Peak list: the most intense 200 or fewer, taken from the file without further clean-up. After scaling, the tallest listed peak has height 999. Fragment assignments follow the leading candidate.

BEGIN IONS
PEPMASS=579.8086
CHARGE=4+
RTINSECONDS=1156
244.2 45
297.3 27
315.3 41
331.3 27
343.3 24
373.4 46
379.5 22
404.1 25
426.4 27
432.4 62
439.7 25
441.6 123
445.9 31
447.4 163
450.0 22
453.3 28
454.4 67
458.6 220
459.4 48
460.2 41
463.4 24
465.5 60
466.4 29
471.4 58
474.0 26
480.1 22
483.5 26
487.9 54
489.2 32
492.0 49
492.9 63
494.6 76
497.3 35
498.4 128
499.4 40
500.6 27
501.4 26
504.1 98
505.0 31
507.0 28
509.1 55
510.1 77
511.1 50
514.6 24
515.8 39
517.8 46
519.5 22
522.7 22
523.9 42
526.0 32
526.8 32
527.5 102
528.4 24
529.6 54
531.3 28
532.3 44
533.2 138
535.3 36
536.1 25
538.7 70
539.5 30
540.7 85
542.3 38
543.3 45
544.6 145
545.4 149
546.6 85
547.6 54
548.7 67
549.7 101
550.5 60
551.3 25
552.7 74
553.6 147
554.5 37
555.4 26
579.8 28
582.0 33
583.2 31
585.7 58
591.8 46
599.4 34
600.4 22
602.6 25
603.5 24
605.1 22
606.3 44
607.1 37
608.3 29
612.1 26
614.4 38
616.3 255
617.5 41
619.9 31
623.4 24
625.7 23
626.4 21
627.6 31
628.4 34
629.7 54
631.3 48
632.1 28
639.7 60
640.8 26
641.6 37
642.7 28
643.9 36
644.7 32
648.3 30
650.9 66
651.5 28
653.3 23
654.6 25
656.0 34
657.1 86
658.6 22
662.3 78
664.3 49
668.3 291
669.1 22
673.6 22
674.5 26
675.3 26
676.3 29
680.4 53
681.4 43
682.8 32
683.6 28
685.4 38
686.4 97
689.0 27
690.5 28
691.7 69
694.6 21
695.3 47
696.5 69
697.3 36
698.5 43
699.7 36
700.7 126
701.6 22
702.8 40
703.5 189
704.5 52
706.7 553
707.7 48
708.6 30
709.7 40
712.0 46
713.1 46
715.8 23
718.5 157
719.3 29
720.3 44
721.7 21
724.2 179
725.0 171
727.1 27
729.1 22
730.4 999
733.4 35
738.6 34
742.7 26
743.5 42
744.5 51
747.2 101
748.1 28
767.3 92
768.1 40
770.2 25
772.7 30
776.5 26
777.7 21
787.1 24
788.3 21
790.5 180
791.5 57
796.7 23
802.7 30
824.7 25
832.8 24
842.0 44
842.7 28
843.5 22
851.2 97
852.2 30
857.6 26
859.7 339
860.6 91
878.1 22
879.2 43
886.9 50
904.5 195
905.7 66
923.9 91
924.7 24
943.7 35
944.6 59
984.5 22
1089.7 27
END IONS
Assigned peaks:
244.2 y2
331.3 y3
545.4 y5
703.5 y7
790.5 y8
904.5 y9
718.5 y14^2
923.9 y17^2
730.4 y21^3
315.3 b3
441.6 b8^2
851.2 b16^2
616.3 y6 or y17^3
668.3 y19^3 or y13^2
706.7 y20^3 or b13^2
724.2 b21^3 or y21-H2O^3
704.5 y7 13C
791.5 y8 13C
905.7 y9 13C
Best match: KADGVK(+57.02)PQTNSTKNSSAITSPK
Certainty: 40%
Alternatives: K(+57.02)ADGVKPQTNSTKNSSAITSPK [10%]; KADGVKPQTNSTK(+57.02)NSSAITSPK [10%]
Precursor neutral mass: 2315.205 Da

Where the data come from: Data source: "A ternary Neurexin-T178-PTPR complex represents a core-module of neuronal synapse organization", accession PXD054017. Organisms in this study: Mus musculus and Rattus norvegicus. Conditions of this sample: material: brain membrane fraction; treatment: affinity purification with anti-RTN4R; method: Orbitrap Elite, CID top10. Digestion of the proteins employed trypsin. Fragments were measured at unit resolution, so match them within 0.5 m/z.